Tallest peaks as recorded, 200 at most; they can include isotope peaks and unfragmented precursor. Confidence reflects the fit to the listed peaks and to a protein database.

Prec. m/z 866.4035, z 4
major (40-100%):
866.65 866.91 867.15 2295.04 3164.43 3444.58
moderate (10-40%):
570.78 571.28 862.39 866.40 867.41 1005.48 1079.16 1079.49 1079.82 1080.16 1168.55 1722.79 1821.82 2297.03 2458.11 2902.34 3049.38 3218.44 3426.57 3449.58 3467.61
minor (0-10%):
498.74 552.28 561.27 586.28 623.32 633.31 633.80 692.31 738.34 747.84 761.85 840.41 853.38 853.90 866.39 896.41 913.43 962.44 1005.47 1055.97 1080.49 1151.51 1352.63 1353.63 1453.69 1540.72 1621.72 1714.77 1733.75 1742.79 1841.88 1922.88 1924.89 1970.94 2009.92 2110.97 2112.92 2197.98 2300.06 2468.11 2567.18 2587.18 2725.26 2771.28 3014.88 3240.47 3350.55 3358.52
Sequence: NLADFMK(+57.02)QYPSTSTTVEGHTDSVGTDAYNQK
Estimated confidence: 0.70
Fragment assignments:
ion	m/z
y4	552.28
b5	561.27
y5	623.32
b10++	633.31
b10++ 13C	633.80
b6	692.31
y6	738.34
b13-H2O++	761.85
parent++++	866.40
parent++++ 13C	866.65
parent++++ 13C2	866.91
parent++++ 13C3	867.15
y8	896.41
y19++	1005.47
b8	1005.48
y20++	1055.97
y29+++	1079.16
y29+++ 13C	1079.49
y29+++ 13C2	1079.82
y29+++ 13C3	1080.16
b9-NH3	1151.51
b9	1168.55
b11	1352.63
b11 13C	1353.63
b12	1453.69
b13	1540.72
y15	1621.72
b15	1742.79
y17	1821.82
b16	1841.88
y18	1922.88
b17	1970.94
y19	2009.92
y20	2110.97
y21	2197.98
y22	2295.04
y23	2458.11
b22	2468.11
b23	2567.18
b25	2725.26
y25	2771.28
y26	2902.34
y27	3049.38
y28	3164.43
y29-NH3	3218.44

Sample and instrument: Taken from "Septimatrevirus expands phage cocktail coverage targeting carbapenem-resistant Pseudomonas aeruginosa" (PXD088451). Enzyme used for proteolysis: trypsin. The mass spectrometer was timsTOF HT.